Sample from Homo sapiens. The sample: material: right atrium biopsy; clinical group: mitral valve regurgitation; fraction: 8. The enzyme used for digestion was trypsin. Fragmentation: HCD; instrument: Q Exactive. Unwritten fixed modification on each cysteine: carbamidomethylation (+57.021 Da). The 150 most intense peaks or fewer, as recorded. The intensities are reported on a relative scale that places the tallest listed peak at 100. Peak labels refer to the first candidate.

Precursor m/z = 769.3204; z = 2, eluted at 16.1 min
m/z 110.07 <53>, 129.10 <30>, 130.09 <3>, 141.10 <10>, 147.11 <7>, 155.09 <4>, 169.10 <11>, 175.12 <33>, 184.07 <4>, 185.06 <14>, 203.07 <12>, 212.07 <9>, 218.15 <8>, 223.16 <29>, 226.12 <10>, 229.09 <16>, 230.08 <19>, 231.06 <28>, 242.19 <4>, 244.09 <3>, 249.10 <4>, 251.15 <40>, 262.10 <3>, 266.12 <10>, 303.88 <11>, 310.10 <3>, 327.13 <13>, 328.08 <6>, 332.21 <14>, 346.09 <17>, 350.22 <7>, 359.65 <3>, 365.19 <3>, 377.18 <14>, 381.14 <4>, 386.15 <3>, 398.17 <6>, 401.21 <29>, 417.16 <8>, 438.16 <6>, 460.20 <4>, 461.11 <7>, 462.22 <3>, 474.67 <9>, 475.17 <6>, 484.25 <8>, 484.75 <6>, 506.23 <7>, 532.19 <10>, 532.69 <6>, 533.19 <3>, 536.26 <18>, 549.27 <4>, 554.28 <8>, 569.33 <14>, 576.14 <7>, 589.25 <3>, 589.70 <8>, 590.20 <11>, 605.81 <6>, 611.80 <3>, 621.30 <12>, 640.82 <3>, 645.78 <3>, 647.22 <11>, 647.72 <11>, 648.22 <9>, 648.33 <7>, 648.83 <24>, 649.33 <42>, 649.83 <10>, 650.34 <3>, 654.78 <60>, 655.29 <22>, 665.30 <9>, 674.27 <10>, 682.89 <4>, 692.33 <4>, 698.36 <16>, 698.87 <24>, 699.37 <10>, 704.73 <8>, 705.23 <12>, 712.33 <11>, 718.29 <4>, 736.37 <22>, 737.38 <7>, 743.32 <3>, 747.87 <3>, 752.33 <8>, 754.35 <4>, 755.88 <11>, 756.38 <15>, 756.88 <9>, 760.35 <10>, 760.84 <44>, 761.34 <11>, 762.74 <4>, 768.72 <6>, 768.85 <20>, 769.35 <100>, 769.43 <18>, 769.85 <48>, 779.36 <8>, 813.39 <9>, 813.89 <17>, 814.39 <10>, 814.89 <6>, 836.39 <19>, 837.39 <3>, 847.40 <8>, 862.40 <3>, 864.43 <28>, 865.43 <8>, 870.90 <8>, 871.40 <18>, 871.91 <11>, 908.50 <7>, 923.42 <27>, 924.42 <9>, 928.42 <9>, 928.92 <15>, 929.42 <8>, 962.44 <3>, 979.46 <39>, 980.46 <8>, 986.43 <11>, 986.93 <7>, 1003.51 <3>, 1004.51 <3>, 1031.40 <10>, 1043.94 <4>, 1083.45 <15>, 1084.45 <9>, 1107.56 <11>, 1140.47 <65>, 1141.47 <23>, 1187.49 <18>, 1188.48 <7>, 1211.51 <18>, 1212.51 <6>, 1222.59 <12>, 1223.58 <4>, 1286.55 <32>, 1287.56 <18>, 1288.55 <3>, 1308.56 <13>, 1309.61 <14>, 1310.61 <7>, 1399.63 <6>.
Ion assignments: y1 175.12; b2-H2O 212.07; int. PAG 226.12; b2 230.08; b3-NH3 310.10; b3 327.13; b4-NH3 381.14; int. PAGC 386.15; b4 398.17; y3 401.21; b5-NH3 438.16; y9++ 462.22; y5 621.30; y13-H2O++ 645.78; y13++ 654.78; y13++ M+1 655.29; y6 692.33; y7 779.36; y8 836.39; y8 M+1 837.39; y9 923.42; y9 M+1 924.42; y10 1083.45; y10 M+1 1084.45; y11 1140.47; y11 M+1 1141.47; y12 1211.51; y12 M+1 1212.51; y13 1308.56
Best hit: DNPAGCSGSAGYPER (confidence 99%)
Modified residues: only the fixed ones | Calculated monoisotopic mass: 1536.6263 Da | Precursor mass error: -0.0 ppm | Explained intensity: 23% | Bond coverage: 11 of 14 | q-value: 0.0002 | Protein: NHS-like protein 2 (NHSL2, Q5HYW2) | Position in protein: 446-460 | Stretches of unproven order: D1-N2, G11-Y12, P13-E14